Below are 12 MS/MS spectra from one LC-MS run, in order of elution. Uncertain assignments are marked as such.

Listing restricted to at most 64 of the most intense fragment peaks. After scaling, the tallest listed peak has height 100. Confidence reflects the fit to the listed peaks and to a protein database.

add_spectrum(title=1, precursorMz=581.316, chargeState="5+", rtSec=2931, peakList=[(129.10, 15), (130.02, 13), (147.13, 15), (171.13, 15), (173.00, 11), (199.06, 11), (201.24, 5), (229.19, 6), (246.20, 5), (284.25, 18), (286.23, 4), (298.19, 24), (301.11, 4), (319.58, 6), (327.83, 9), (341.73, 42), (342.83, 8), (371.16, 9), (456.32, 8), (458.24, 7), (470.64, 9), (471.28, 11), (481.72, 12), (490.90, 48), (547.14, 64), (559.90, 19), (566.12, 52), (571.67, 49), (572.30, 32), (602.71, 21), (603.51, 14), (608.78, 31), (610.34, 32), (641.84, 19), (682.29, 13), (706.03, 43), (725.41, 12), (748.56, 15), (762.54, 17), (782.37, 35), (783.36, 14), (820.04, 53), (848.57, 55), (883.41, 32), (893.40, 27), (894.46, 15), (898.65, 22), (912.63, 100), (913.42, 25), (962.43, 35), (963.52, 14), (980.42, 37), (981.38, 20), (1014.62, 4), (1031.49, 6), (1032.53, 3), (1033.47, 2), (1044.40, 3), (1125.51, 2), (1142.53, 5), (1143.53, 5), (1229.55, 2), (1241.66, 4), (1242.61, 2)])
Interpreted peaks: 147.13: y1 +K | 246.20: y2 +V | 456.32: y4 +PL | 610.34: y6 +GP | 725.41: y7 +D | 782.37: y8 +G | 883.41: y9 +T | 980.42: y10 +P | 490.90: y10^2+ | 458.24: b4 | 298.19: b5^2+ +H | 682.29: b6 +S | 341.73: b6^2+ | 706.03: b12^2+ | 762.54: b13^2+ +I | 820.04: b14^2+ +N[Deamidated] | 547.14: b14^3+ | 848.57: b15^2+ +G | 566.12: b15^3+ | 912.63: b16^2+ +Q | 608.78: b16^3+ | 962.43: b17^2+ +V | 641.84: b17^3+ | 129.10: a1 or y1-H2O | 783.36: y8 iso1 | 981.38: y10 iso1
Peptide call: RLSTHSPFRTLNIN[Deamidated]GQVPTGDGPPLVK - 90% or RLSTHSPFRTLN[Deamidated]INGQVPTGDGPPLVK - 5%
Mods: deamidation on N14
Formula: C128H208N38O39
Protein: Protein 4.1 (Epb41, P48193)
Measured neutral mass: 2901.544 Da

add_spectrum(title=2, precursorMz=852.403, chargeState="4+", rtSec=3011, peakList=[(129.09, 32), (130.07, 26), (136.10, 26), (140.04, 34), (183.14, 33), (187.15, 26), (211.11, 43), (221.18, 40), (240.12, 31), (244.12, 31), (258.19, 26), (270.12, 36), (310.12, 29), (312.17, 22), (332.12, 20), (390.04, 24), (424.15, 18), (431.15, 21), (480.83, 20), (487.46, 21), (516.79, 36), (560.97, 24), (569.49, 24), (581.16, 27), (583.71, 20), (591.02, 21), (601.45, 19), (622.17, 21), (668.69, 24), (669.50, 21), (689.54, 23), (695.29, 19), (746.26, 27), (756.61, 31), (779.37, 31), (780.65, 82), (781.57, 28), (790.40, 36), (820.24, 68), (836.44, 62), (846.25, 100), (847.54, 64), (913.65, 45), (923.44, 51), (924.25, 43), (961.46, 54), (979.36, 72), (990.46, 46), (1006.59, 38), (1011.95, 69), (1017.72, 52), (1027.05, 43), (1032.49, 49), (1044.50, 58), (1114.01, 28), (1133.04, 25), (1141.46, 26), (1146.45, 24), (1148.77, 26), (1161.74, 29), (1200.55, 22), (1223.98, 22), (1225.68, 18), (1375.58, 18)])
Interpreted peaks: 390.04: y3 +DKK | 846.25: y8 | 961.46: y9 +D | 1032.49: y10 +A | 516.79: y10^2+ | 1161.74: y11 +E | 979.36: b16^2+ | 129.09: y1-H2O | 258.19: y2-NH3 | 1114.01: b19-H2O^2+
Peptide call: EM[Oxidation]NEFIHREQNSLSLLEASEADGDAVNDKK via the M+1 peak - 65% or EM[Oxidation]NEFIHREQN[Deamidated]SLSLLEASEADGDAVNDKK - 15% or something unlisted - 20%
Measured neutral mass: 3405.583 Da (M+1 peak)

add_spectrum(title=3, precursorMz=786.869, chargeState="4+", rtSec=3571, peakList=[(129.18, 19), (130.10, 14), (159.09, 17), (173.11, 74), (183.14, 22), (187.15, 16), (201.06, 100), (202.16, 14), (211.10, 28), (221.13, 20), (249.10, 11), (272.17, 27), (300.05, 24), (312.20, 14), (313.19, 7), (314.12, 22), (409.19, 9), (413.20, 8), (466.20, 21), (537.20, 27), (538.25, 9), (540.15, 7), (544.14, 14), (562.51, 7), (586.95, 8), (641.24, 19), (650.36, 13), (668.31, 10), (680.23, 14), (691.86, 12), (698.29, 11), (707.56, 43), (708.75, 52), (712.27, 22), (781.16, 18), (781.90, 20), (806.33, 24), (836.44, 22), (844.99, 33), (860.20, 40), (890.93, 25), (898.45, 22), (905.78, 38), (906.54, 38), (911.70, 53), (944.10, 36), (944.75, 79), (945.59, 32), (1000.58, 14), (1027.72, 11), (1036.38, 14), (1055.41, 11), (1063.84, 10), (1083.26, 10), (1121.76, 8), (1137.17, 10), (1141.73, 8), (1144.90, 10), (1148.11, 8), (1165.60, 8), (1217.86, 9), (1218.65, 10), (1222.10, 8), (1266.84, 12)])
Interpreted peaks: 272.17: y2 +PR | 409.19: y3 +H | 466.20: y4 +G | 537.20: y5 +A | 650.36: y6 +L | 836.44: y8 +EG | 1036.38: y10 +EA | 1165.60: y11 +E | 1144.90: y21^2+ | 1266.84: y23^2+ +PM[Oxidation] | 844.99: y23^3+ | 944.75: y26^3+ +PSD | 201.06: b2 +SL | 314.12: b3 +L | 1055.41: b19^2+ | 183.14: b2-H2O | 173.11: a2 | 1217.86: y22^2+ or y23-H3PO4^2+ | 538.25: y5 iso1
Peptide call: SLLPSDPM[Oxidation]PSKNISLS[Phospho]SEEEAEGLAGHPR - 30% or SLLPSDPM[Oxidation]PSKNIS[Phospho]LSSEEEAEGLAGHPR - 25% or SLLPSDPM[Oxidation]PSKNISLSS[Phospho]EEEAEGLAGHPR - 20% or SLLPSDPM[Oxidation]PS[Phospho]KNISLSSEEEAEGLAGHPR - 10%
Protein: Rab-like protein 6 (Rabl6, Q5U3K5)
Measured neutral mass: 3143.447 Da

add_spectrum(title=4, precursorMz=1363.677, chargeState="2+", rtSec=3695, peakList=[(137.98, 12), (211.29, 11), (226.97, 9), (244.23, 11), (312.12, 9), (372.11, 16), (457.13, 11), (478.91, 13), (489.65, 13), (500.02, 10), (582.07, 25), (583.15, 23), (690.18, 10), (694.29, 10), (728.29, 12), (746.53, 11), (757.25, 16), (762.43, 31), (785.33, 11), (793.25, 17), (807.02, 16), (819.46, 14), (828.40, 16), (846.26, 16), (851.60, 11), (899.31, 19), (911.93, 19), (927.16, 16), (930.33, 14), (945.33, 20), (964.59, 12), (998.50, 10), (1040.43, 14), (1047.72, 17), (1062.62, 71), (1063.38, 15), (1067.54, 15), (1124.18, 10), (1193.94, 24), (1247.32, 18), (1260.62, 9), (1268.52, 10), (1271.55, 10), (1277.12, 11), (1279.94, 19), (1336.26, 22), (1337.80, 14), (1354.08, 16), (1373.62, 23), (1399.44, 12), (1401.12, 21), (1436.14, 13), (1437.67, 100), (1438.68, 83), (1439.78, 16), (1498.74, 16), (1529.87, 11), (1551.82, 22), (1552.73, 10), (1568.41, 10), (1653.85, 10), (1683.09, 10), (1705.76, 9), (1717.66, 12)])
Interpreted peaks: 244.23: y2 +PK | 582.07: y5 +PIQ | 1062.62: y10 | 1437.67: y13 +PM[Oxidation]M | 500.02: b6 | 846.26: b10 | 945.33: b11 +V | 226.97: y2-NH3 | 757.25: b9-H2O | 828.40: b10-H2O | 1271.55: b14-NH3 | 1260.62: a14 | 372.11: y3 or b5 | 1354.08: precursor-H2O^2+ | 1438.68: y13 iso1
Peptide call: AAASAQTSSAVETLPM[Oxidation]MPPQSAPIQPK via the M+1 peak - 75% or something unlisted - 25%
Measured neutral mass: 2725.339 Da (M+1 peak)

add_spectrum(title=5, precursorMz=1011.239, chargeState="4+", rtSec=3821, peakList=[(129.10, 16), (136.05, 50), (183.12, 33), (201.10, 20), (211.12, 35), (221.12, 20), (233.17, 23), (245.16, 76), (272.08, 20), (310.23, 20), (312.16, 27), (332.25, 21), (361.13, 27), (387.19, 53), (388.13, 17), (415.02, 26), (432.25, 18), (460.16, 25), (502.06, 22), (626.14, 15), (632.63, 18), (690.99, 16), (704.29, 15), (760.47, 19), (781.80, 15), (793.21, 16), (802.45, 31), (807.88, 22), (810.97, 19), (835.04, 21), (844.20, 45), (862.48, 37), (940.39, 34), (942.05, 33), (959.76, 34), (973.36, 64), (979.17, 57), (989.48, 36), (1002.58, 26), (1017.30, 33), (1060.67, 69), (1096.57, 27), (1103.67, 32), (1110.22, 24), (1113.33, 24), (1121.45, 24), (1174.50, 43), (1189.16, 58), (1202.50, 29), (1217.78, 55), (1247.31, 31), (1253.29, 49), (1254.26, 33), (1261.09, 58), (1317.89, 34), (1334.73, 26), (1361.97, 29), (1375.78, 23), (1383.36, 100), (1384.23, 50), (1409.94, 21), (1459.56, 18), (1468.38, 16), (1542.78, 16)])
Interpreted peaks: 245.16: y2 +LL | 1189.16: y22^2+ | 793.21: y22^3+ | 1217.78: y23^2+ +G | 1253.29: y24^2+ +A | 1334.73: y25^2+ +Y | 1383.36: y26^2+ +P | 1060.67: y30^3+ | 361.13: b4 | 460.16: b5 +V | 704.29: b7 +ED | 862.48: b9 +AS | 973.36: b20^2+ | 1017.30: b21^2+ +S | 1121.45: b23^2+ +AH | 201.10: b2-H2O | 136.05: Imm-Y
Peptide call: MSAAVEDASPPGYPYAGPSPSAHHYRNGEGLSVQESVLL via the M+1 peak - 90%
Mods: none
Formula: C177H266N48O59S
Protein: USP6 N-terminal-like protein (Usp6nl, Q80XC3)
Measured neutral mass: 4040.927 Da (M+1 peak)

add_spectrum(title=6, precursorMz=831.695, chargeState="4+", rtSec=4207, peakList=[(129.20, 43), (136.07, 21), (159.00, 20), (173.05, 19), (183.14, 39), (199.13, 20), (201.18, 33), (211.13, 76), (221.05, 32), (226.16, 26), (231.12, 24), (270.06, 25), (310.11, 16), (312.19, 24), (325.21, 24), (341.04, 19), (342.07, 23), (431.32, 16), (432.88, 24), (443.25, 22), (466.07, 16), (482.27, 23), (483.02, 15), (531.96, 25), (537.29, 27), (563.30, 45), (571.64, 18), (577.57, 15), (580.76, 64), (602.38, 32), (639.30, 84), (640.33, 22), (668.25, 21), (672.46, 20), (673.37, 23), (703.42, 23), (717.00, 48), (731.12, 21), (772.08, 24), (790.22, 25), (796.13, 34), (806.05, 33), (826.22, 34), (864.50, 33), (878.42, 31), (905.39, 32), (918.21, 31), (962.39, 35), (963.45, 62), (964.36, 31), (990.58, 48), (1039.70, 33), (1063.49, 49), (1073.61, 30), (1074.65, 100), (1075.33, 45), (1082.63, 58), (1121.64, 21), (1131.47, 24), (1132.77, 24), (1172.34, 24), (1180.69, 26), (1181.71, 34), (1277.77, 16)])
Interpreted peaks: 602.38: y6 | 703.42: y7 +T | 905.39: y9 +N[Deamidated]S | 962.39: y10 +G | 1063.49: y11 +T | 580.76: y12^2+ +P | 1039.70: y21^2+ | 1075.33: y22^2+ +A | 443.25: b5 | 639.30: b7 +PV | 864.50: b10 +PGA | 432.88: b10^2+ | 963.45: b11 +V | 482.27: b11^2+ | 531.96: b12^2+ +V | 990.58: b21^2+ | 1082.63: b23^2+ +PS | 1181.71: b25^2+ +PT | 1073.61: b23-H2O^2+ | 129.20: a1 or y1-H2O | 717.00: b16^2+ or y22^3+ | 1131.47: y23^2+ or b24^2+ | 640.33: b7 iso1 | 964.36: b11 iso1
Peptide call: RASAGPVPGAVVIAEGLHPSLPSPTGN[Deamidated]STPLGTSK - 90%
Mods: deamidation on N27
Formula: C145H239N41O48
Protein: TBC1 domain family member 10B (Tbc1d10b, Q8BHL3)
Measured neutral mass: 3322.751 Da

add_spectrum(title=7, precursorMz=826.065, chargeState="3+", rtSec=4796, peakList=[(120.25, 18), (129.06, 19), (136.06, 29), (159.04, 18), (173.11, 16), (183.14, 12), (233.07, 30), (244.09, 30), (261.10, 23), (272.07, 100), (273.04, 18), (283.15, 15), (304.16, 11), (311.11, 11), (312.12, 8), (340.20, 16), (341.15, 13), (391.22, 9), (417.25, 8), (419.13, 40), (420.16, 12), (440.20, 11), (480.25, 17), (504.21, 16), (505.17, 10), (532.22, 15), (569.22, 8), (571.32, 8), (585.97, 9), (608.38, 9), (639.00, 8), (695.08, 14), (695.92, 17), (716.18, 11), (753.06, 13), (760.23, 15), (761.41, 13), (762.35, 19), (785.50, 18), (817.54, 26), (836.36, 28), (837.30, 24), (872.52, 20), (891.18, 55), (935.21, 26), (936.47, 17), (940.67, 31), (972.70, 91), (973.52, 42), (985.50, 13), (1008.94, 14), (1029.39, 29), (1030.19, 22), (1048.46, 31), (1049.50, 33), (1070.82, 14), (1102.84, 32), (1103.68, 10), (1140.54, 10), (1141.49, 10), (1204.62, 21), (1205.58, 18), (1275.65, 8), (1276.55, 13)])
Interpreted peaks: 480.25: y4 | 608.38: y5 +K | 837.30: y7 +NN[Deamidated] | 936.47: y8 +V | 1049.50: y9 +I | 1276.55: y12 +AGV | 639.00: y12^2+ | 695.92: y13^2+ +N | 891.18: y16^2+ +FED | 972.70: y17^2+ +Y | 1029.39: y18^2+ +L | 1102.84: y19^2+ +F | 173.11: b2 +DG | 272.07: b3 +V | 419.13: b4 +F | 532.22: b5 +L | 935.21: b17^2+ | 129.06: y1-H2O | 244.09: a3 | 504.21: a5 | 136.06: Imm-Y | 420.16: b4 iso1
Peptide call: DGVFLYFEDNAGVIVNN[Deamidated]KGEM[Oxidation]K - 45% or DGVFLYFEDNAGVIVN[Deamidated]NKGEM[Oxidation]K - 30% or DGVFLYFEDN[Deamidated]AGVIVNNKGEM[Oxidation]K - 10% or DGVFLYFEDNAGVIVNNKGEM[Oxidation]K via the M+1 peak - 10%
Protein: Large ribosomal subunit protein uL14 (Rpl23, P62830)
Measured neutral mass: 2475.173 Da

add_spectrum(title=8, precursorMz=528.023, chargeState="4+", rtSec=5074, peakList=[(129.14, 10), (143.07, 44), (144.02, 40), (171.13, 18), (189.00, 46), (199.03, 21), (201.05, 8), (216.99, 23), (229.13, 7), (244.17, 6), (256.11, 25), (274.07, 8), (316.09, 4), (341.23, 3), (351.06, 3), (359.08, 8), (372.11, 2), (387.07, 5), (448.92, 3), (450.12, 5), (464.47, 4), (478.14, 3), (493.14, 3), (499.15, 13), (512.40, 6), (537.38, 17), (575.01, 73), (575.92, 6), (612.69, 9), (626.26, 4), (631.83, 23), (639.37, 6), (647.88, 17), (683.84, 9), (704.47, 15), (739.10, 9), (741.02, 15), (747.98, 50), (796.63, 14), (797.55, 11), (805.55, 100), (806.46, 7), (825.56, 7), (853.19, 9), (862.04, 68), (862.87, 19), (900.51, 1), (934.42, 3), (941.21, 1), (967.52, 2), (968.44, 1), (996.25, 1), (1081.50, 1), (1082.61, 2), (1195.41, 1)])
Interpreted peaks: 244.17: y2 +PK | 341.23: y3 +P | 171.13: y3^2+ | 626.26: y6 +DVA | 499.15: y10^2+ | 316.09: b3 +IMA | 639.37: b6 +PPE | 512.40: b9^2+ +RDL | 647.88: b12^2+ +SPS | 741.02: b14^2+ +EG | 129.14: y1-H2O | 216.99: a2 | 256.11: y5^2+ or b5^2+
Peptide call: IMAPPERDLSPSEGDVAPPK via the M+3 peak - 90%
Mods: none
Formula: C91H148N24O31S
Protein: Capping protein inhibiting regulator of actin like (Cracdl, E9Q3M9)
Measured neutral mass: 2108.063 Da (M+3 peak)

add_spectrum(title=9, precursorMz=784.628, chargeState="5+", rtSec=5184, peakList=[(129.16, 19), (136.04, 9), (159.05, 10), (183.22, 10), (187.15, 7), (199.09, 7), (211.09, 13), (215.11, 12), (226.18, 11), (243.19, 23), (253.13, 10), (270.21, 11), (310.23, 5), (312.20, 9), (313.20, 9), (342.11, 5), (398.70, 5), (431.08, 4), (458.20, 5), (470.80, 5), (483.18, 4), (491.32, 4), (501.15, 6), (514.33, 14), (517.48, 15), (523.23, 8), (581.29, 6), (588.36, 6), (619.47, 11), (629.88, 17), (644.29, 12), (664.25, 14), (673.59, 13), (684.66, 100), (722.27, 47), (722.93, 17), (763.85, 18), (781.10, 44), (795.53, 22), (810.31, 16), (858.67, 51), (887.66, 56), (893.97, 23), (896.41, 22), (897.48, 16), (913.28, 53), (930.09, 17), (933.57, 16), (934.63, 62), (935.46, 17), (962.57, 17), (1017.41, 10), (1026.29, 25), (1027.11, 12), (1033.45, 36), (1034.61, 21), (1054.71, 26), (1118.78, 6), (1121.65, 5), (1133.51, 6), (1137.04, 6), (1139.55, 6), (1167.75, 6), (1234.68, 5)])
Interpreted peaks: 644.29: y5 | 913.28: y17^2+ | 1026.29: y19^2+ +PE | 684.66: y19^3+ | 722.93: y20^3+ +D | 858.67: y23^3+ +PFY | 887.66: y24^3+ +S | 930.09: y25^3+ +Q | 962.57: y26^3+ +P | 270.21: b2 +IR | 581.29: b5 +PLT | 896.41: b8 +SLD | 1033.45: b9 +H | 517.48: b9^2+ | 629.88: b11^2+ +PQ | 673.59: b12^2+ +S | 722.27: b13^2+ +P | 795.53: b14^2+ +F | 934.63: b16^2+ +YD | 1054.71: b29^3+ | 342.11: y3-NH3 | 253.13: b2-NH3 | 781.10: precursor-H2O^5+ | 136.04: Imm-Y | 897.48: b8 iso1 | 1034.61: b9 iso1
Peptide call: IRPLTSLDHPQSPFYDPEGGSITQVARVVIERIAR via the M+1 peak - 90%
Mods: none
Formula: C174H281N51O52
Measured neutral mass: 3918.104 Da (M+1 peak)

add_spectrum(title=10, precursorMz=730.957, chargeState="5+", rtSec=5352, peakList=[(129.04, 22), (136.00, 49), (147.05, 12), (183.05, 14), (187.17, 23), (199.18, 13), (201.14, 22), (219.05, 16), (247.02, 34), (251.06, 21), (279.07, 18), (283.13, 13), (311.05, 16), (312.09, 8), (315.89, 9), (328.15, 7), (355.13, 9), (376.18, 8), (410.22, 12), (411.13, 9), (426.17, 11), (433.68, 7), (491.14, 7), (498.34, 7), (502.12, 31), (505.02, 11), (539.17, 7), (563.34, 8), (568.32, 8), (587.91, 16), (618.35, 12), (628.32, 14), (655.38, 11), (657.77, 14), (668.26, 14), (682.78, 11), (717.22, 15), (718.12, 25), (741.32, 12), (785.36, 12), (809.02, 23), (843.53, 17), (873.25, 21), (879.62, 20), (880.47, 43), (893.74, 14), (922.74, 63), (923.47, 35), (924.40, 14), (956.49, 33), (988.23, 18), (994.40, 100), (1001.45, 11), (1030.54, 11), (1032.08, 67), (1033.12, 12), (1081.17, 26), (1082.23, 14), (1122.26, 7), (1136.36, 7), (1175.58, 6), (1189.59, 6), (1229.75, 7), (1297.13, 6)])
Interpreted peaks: 502.12: y5 | 315.89: y6^2+ +Q | 717.22: y7 +S | 880.47: y8 +Y | 587.91: y10^2+ +FF | 809.02: y14^2+ | 873.25: y15^2+ +E | 994.40: y26^3+ | 1032.08: y27^3+ +L | 1081.17: y28^3+ +F | 247.02: b2 +MD | 410.22: b3 +Y | 785.36: b6 +FLD | 539.17: b4-H2O | 1229.75: b21-H2O^2+ | 219.05: a2 | 922.74: y16^2+ or y24^3+ | 136.00: Imm-Y
Peptide call: MDYFLDVESAHRLLDVESAQRFFYSQGAQAR via the M+1 peak - 99%
Mods: none
Formula: C162H241N45O50S
Protein: Phosphatase and actin regulator 1 (Phactr1, Q2M3X8)
Measured neutral mass: 3649.749 Da (M+1 peak)

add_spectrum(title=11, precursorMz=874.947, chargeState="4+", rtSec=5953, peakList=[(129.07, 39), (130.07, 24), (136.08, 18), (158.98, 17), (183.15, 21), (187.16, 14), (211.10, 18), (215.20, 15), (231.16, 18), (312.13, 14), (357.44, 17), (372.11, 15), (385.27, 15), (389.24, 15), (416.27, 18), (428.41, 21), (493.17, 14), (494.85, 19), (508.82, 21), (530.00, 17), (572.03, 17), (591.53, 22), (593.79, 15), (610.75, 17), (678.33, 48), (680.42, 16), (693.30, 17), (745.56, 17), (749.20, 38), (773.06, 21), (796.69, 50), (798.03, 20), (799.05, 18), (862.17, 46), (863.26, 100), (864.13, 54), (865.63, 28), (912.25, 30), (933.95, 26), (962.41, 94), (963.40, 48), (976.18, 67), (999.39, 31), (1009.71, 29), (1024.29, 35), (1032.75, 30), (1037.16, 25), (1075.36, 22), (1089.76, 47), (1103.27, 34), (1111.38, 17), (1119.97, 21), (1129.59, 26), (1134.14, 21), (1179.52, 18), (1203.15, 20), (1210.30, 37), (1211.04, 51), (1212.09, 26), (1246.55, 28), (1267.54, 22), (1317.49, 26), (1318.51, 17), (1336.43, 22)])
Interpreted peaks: 389.24: y3 +NQK | 678.33: y6 +STT | 749.20: y7 +A | 863.26: y8 +N | 962.41: y9 +V | 1075.36: y10 +I | 1246.55: y12 +GN | 1317.49: y13 +A | 773.06: y15^2+ +LN | 372.11: b3 +RSK | 508.82: b9^2+ | 1129.59: b10 +I | 593.79: b11^2+ +G | 796.69: b14^2+ +FEE | 862.17: b15^2+ +M | 976.18: b17^2+ +VE | 1032.75: b18^2+ +L | 1089.76: b19^2+ +N | 1211.04: b22^2+ +AGN | 999.39: b9-NH3 | 129.07: a1 | 864.13: y8 iso1 | 963.40: y9 iso1 | 1318.51: y13 iso1
Peptide call: RSKPTDIFAIGFEEMVELNAGNIVNASTTNQK via the M+2 peak - 90%
Mods: none
Formula: C151H244N42O51S
Protein: Synaptojanin-1 (Synj1, Q8CHC4)
Measured neutral mass: 3495.759 Da (M+2 peak)

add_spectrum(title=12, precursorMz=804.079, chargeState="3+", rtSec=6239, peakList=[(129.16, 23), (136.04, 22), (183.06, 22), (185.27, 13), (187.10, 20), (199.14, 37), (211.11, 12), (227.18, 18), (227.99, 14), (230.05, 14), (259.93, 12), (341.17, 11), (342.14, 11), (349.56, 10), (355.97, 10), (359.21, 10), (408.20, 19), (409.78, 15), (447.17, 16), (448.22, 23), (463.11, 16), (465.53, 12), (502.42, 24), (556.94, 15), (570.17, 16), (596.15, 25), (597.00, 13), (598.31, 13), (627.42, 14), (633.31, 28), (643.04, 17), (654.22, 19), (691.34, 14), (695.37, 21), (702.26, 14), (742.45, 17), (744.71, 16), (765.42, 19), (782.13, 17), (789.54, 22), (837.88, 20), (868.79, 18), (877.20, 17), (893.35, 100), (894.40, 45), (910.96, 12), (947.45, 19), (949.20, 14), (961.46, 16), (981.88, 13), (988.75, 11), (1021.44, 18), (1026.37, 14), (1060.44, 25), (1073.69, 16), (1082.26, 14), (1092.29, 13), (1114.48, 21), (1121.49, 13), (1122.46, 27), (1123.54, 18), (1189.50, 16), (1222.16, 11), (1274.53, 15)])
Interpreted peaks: 408.20: y3 +NFK | 596.15: y5 +GM | 893.35: y8 +PTV | 447.17: y8^2+ | 1021.44: y9 +Q | 1122.46: y10 +T | 789.54: y14^2+ | 961.46: y18^2+ | 227.18: b2 +LL | 633.31: b6 | 947.45: b9 +LSN | 1060.44: b10 +L | 1189.50: b11 +Q[Deamidated] | 199.14: a2 | 695.37: y6 or b13^2+ | 894.40: y8 iso1 | 1123.54: y10 iso1
Peptide call: LLDFGSLSNLQ[Deamidated]VTQPTVGMNFK - 60% or LLDFGSLSNLQVTQ[Deamidated]PTVGMNFK - 20% or LLDFGSLSN[Deamidated]LQVTQPTVGMNFK - 10%
Protein: Small ribosomal subunit protein eS17 (Rps17, P63276)
Measured neutral mass: 2409.215 Da

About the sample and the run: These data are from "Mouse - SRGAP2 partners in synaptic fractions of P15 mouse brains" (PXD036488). Sample from Mus musculus. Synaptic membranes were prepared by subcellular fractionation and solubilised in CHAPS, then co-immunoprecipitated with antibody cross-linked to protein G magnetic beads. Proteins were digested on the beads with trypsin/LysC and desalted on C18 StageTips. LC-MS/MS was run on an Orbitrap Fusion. Experimental condition: strain: Swiss; material: brain synaptic membrane fraction; time: postnatal day 15; extract: co-immunoprecipitation, on-bead tryptic digest. The proteins had been digested by trypsin. Acquired on Orbitrap Fusion with HCD. Expect fragment mass errors of up to 0.5 m/z.